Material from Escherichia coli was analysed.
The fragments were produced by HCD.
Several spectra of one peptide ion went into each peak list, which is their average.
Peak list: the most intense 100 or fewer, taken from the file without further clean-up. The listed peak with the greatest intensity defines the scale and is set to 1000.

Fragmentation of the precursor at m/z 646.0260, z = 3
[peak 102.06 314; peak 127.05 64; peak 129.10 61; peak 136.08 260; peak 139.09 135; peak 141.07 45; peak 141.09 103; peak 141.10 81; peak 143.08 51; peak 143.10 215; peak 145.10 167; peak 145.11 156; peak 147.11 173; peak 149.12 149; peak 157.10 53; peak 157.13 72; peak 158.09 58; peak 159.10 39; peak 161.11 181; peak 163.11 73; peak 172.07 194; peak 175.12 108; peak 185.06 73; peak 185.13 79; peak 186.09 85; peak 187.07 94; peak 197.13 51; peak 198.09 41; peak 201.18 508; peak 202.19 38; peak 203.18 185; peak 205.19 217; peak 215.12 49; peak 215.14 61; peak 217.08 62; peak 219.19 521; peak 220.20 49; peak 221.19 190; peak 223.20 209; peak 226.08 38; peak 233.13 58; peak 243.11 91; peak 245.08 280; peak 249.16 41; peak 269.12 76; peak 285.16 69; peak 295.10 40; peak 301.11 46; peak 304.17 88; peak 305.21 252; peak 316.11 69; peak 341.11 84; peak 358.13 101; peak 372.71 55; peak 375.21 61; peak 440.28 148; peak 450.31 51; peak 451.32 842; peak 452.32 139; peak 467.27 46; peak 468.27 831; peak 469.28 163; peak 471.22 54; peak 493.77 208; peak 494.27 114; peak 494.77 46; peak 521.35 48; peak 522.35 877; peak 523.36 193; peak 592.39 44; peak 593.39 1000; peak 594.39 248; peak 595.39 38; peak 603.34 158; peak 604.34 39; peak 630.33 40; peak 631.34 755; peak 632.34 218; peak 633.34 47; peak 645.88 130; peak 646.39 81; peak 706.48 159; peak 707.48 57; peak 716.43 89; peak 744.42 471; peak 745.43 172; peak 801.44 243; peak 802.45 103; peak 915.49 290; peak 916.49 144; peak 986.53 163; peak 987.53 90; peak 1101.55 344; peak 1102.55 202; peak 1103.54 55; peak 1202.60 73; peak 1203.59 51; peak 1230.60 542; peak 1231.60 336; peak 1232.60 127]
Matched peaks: 593.39 (y3) | 522.35 (y2) | 451.32 (y1) | 468.27 (b1) | 631.34 (b2) | 1230.60 (b8) | 744.42 (b3) | 1101.55 (b7) | 1231.60 (b8 13C) | 102.06 (imm E) | 915.49 (b5) | 245.08 (internal-DE) | 136.08 (imm Y) | 305.21 (tag ion) | 594.39 (y3 13C) | 801.44 (b4) | 632.34 (b2 13C) | 1102.55 (b7 13C) | 172.07 (internal-GN) | 523.36 (y2 13C) | 745.43 (b3 13C) | 986.53 (b6) | 469.28 (b1 13C) | 706.48 (y4) | 603.34 (a2) | 440.28 (a1) | 916.49 (b5 13C) | 452.32 (y1 13C) | 1232.60 (b8 13C2) | 802.45 (b4 13C) | 358.13 (internal-GNAD) | 187.07 (internal-AD) | 243.11 (internal-GNA) | 987.53 (b6 13C) | 716.43 (a3) | 186.09 (internal-NA) | 185.13 (internal-IA) | 1202.60 (a8) | 157.13 (internal-IA-CO) | 316.11 (internal-ADE) | 285.16 (internal-LGN) | 217.08 (internal-DE-CO) | 158.09 (internal-NA-CO) | 707.48 (y4 13C) | 1103.54 (b7 13C2) | 1203.59 (a8 13C) | 143.08 (internal-AA) | 633.34 (b2 13C2) | 301.11 (internal-NAD) | 604.34 (a2 13C) | 595.39 (y3 13C2)
Proposed peptide: (itraq8)-YYLGNADEIAAK(itraq8) (confident, 99%)
Formula: C74[13C]14H138N20[15N]2O26
Bond coverage: 11 of 11
Taxon: Escherichia coli